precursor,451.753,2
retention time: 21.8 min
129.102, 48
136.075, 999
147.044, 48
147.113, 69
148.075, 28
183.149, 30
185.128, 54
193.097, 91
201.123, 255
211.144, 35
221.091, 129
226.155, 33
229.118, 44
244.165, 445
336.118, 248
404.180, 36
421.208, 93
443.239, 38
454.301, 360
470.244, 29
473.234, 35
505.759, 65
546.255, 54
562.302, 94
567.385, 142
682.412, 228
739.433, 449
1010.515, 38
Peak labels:
y1 147.113
y2 244.165
y4 454.301
y5 567.385
y6 682.412
y7 739.433
b2 221.091
b3 336.118
b5 546.255
y1-H2O 129.102
y2-H2O 226.155
a2 193.097
prec-NH3(2+) 443.239
int. IP-CO 183.149
int. DI-CO 201.123
int. IP 211.144
int. DI 229.118
Imm-Y 136.075
Hits:
#1 YGDIPLPK, 99%
Calculated mass: 901.4909 Da
Bond coverage: 7 of 7
Protein: Ribosomal large subunit pseudouridine synthase B (rluB, Q8X4Q8)
Position in protein: 215-222
Measured neutral mass: 901.491 Da

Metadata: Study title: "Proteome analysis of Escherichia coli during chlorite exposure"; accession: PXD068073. Derived from Escherichia coli. Proteins were subjected to digestion with trypsin. Spectra were acquired on Orbitrap Astral.